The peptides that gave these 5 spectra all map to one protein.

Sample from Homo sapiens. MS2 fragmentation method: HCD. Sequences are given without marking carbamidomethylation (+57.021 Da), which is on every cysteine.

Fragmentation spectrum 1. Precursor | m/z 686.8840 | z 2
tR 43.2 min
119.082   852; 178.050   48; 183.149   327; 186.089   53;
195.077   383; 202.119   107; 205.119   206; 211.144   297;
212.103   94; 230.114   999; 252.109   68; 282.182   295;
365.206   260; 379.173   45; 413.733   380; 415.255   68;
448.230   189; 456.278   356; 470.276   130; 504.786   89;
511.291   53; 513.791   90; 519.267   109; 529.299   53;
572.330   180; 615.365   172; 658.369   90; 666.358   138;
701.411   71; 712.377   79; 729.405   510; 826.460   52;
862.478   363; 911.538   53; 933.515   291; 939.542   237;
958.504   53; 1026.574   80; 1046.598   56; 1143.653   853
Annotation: b2+ 230.114, y11+ 1143.653, b8-H2O++ 413.733, y8+ 862.478, internal PL-CO 183.149, internal PL 211.144, internal PLA 282.182, y9+ 933.515, y2+ 205.119, internal PVHN 448.230, y11++ 572.330, internal PLAPVH 615.365, y6+ 666.358, a2+ 202.119, b2-H2O+ 212.103, internal PVHNPI 658.369, y4+ 415.255, internal HN 252.109, y10+ 1046.598, y5+ 529.299, b5+ 511.291, b9+ 958.504, b8-H2O+ 826.460
Interpretation: TQPLAPVHNPISV
Conf.: 0.99
Could also be: none

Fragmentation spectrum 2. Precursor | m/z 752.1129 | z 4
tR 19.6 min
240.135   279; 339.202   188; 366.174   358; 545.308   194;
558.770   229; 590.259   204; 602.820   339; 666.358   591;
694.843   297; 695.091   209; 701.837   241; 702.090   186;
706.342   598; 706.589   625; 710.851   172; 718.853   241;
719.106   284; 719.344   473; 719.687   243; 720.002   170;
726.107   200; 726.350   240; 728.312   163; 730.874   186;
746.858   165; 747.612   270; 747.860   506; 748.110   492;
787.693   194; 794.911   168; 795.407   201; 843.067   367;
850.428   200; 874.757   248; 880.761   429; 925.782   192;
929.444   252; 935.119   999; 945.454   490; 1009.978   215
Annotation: b23+++ 935.119, parent-NH3++++ 747.860, parent-NH3++++ iso1 748.110, b16++ 945.454, b18+++ 719.344, b22+++ 880.761, b21+++ 843.067, b10++ 602.820, b2+ 240.135, parent-H2O++++ 747.612, y9++ 558.770, b17++ 1009.978, b13++ iso1 795.407, y7+ 850.428, b9++ 545.308, b3+ 339.202, b12++ 730.874, b13++ 794.911, y18+++ 728.312
Interpretation: [Gln->pyro-Glu]-QKVEKVKHEDQQQGEDEHQDKIYPS
Conf.: 0.99
Could also be: none

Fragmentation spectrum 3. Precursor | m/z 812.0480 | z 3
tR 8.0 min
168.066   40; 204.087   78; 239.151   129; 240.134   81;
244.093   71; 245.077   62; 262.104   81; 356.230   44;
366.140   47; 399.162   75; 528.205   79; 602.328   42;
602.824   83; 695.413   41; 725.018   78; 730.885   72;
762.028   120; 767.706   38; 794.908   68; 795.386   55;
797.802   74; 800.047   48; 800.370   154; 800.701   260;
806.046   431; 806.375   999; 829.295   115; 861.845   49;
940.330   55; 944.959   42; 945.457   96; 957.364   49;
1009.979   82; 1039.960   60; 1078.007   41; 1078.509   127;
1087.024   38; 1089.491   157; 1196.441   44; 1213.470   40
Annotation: parent-NH3+++ 806.375, parent-H2O+++ 806.046, y18++ 1089.491, b2-H2O+ 239.151, b18-NH3++ 1078.509, y7+ 829.295, b16-NH3++ 945.457, b10-NH3++ 602.824, b17-NH3++ 1009.979, y2+ 262.104, b2-NH3+ 240.134, y4+ 528.205, y3+ 399.162, y13++ 797.802, b12-NH3++ 730.885, y2-H2O+ 244.093, b13-NH3++ 794.908, y2-NH3+ 245.077, y17++ 1039.960, y8-NH3+ 940.330, y8+ 957.364, y14++ 861.845, y10-NH3+ 1196.441, b3+ 356.230, b10-H2O++ 602.328, b16-H2O++ 944.959, b18-H2O++ 1078.007, b6-NH3+ 695.413, y10+ 1213.470, b18++ 1087.024
Interpretation: QKVEKVKHEDQQQGEDEHQD
Conf.: 0.99
Could also be: none

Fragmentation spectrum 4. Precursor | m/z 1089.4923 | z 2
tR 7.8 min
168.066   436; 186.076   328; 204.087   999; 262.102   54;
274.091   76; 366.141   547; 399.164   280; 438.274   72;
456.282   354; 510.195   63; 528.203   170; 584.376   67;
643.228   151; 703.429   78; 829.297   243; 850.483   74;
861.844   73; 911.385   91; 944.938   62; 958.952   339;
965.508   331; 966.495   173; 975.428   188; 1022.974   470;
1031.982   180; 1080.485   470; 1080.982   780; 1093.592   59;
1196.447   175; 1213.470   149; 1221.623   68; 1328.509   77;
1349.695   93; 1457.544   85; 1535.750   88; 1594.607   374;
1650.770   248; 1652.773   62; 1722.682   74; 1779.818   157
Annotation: parent-NH3++ 1080.982, parent-H2O++ 1080.485, b17++ 1022.974, y13+ 1594.607, b4+ 456.282, b16++ 958.952, b8+ 965.508, y3+ 399.164, b14+ 1650.770, y7+ 829.297, y16++ 975.428, y10-NH3+ 1196.447, y4+ 528.203, b15+ 1779.818, y5+ 643.228, y10+ 1213.470, b11+ 1349.695, y15++ 911.385, b13+ 1535.750, y12+ 1457.544, b6-H2O+ 703.429, y11+ 1328.509, b7+ 850.483, y14+ 1722.682, y14++ 861.844, b4-H2O+ 438.274, b10+ 1221.623, b5+ 584.376, y4-H2O+ 510.195, y2+ 262.102
Interpretation: VEKVKHEDQQQGEDEHQD
Conf.: 0.99
Could also be: none

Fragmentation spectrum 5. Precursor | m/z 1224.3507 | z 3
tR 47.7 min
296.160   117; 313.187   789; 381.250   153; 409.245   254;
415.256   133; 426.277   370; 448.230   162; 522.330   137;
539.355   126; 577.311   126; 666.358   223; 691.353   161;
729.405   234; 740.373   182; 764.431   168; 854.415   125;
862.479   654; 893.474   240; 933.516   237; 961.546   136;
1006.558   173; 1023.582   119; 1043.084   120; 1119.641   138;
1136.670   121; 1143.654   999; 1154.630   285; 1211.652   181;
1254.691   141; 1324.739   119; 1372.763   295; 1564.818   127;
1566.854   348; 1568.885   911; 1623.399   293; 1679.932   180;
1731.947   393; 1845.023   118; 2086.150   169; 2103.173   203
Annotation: y11+ 1143.654, y15+ 1568.885, b3+ 313.187, y8+ 862.479, y16+ 1731.947, b4+ 426.277, y28++ 1566.854, y13+ 1372.763, y29++ 1623.399, y21++ 1154.630, b4-NH3+ 409.245, b8-NH3+ 893.474, y9+ 933.516, y6+ 666.358, b18+ 2103.173, internal PTHQIY 740.373, y22++ 1211.652, y30++ 1679.932, b9-NH3+ 1006.558, b18-NH3+ 2086.150, b7-NH3+ 764.431, internal PVHN 448.230, internal LAPV 381.250, y12-NH3+ 1254.691, b10-NH3+ 1119.641, b5-NH3+ 522.330, b17-H2O++ 961.546, y4+ 415.256, internal PTHQI 577.311, b5+ 539.355, b10+ 1136.670, b18-H2O++ 1043.084, b9+ 1023.582, y24++ 1324.739, y17+ 1845.023, b3-NH3+ 296.160
Interpretation: QALLLNQELLLNPTHQIYPVTQPLAPVHNPISV
Conf.: 0.99
Could also be: none

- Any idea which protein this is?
  Beta-casein (CSN2, P05814).

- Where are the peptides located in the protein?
  QKVEKVKHEDQQQGEDEHQD (34-53), QKVEKVKHEDQQQGEDEHQDKIYPS (34-58), VEKVKHEDQQQGEDEHQD (36-53), QALLLNQELLLNPTHQIYPVTQPLAPVHNPISV (194-226), TQPLAPVHNPISV (214-226).

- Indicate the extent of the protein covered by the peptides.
  That is 58 of 226 residues, so 26%.